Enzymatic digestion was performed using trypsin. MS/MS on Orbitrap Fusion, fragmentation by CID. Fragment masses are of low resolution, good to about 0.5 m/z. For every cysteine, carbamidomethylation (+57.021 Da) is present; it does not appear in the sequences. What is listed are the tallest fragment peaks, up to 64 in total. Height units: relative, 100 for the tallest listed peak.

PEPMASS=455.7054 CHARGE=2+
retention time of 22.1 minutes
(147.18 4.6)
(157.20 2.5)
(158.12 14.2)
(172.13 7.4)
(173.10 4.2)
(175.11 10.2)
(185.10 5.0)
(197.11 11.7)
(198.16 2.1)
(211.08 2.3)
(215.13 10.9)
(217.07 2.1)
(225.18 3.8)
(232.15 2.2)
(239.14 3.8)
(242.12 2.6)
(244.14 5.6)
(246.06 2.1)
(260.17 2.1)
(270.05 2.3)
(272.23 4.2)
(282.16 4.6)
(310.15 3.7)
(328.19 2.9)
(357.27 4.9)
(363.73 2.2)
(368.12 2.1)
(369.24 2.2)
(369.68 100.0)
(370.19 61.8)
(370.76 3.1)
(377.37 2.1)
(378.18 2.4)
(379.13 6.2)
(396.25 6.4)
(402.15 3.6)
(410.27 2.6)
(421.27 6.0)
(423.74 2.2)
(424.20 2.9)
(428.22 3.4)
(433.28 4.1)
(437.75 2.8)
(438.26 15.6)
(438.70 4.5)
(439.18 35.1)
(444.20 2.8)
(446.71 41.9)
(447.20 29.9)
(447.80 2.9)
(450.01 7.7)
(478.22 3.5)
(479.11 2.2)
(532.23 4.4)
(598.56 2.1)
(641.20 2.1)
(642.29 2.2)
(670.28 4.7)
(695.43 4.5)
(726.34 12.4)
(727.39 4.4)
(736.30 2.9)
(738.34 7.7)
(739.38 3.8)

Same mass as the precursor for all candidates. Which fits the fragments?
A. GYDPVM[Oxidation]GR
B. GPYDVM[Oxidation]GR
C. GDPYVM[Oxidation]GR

Candidate C.

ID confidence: 99%
Annotated peaks:
158.12: y1-NH3
175.11: y1
215.13: y2-NH3
232.15: y2
242.12: a3
270.05: b3
369.68: y6++
379.13: y3
433.28: b4
446.71: prec-H2O++
478.22: y4
532.23: b5
641.20: y5
736.30: b7
738.34: y6
739.38: y6 isotope